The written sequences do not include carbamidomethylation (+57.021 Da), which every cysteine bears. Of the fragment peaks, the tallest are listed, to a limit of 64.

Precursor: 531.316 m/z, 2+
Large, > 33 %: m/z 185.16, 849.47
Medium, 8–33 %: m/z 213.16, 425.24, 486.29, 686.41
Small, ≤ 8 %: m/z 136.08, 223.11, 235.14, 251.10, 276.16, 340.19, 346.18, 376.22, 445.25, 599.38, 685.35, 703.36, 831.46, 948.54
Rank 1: LVYSLPLEK
ID confidence: high
Matched intensity: 98%
Bond coverage: 6 of 8
Order not shown by the fragments: P6-L7, E8-K9
Labelled peaks: {"136.08": "Y immonium", "185.16": "a2", "213.16": "b2", "223.11": "internal-YS-CO", "251.10": "internal-YS", "276.16": "y2", "340.19": "internal-PLE", "376.22": "b3", "425.24": "y7++", "445.25": "b4-H2O", "486.29": "y4", "599.38": "y5", "686.41": "y6", "831.46": "y7-H2O", "849.47": "y7", "948.54": "y8"}

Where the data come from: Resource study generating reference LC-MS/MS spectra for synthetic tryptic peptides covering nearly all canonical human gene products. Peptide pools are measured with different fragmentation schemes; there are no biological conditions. Recorded for this sample: run type: standard. Fragmentation type: HCD. Material: synthetic peptides.